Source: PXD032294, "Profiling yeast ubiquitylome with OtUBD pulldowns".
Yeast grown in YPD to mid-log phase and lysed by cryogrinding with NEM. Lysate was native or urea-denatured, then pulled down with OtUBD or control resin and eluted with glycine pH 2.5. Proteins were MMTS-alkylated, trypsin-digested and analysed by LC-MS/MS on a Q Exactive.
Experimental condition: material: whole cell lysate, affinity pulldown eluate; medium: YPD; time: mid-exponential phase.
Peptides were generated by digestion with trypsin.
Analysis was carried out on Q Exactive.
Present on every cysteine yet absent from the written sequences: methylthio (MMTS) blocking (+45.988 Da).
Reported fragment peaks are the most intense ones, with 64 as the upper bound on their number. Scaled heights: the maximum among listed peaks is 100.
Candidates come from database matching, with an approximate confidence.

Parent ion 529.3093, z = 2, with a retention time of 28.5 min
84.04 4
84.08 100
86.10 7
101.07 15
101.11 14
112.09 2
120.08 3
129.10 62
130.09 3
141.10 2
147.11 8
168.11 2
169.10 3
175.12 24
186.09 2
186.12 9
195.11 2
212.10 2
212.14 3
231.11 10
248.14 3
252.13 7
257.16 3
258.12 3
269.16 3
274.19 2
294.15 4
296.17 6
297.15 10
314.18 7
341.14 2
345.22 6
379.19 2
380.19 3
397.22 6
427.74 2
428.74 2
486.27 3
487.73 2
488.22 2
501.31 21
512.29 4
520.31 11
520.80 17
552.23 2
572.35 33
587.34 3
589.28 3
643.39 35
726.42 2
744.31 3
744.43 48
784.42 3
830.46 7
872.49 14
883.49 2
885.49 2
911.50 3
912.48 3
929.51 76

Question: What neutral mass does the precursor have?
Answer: 1056.604 Da, calculated as (m/z − 1.00728) × 2.

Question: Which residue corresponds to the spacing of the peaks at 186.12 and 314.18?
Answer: That is a gap of 128.06, so it matches glutamine (Q) (residue mass 128.06).

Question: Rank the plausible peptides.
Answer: KGQTAAGVAVR, probability 99%

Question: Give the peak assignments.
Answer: 175.12 -> y1, 274.19 -> y2, 345.22 -> y3, 501.31 -> y5, 572.35 -> y6, 643.39 -> y7, 744.43 -> y8, 872.49 -> y9, 929.51 -> y10, 186.12 -> b2, 314.18 -> b3, 486.27 -> b5, 784.42 -> b9, 257.16 -> y2-NH3, 726.42 -> y8-H2O, 427.74 -> y9-H2O++, 911.50 -> y10-H2O, 912.48 -> y10-NH3, 168.11 -> b2-H2O, 169.10 -> b2-NH3, 296.17 -> b3-H2O, 297.15 -> b3-NH3, 397.22 -> b4-H2O, 101.11 -> a1, 520.31 -> p-H2O++, 520.80 -> p-NH3++, 186.09 -> GQ internal, 84.04 -> immonium Q-NH3, 84.08 -> immonium K-NH3, 101.07 -> immonium Q, 112.09 -> immonium R-NH3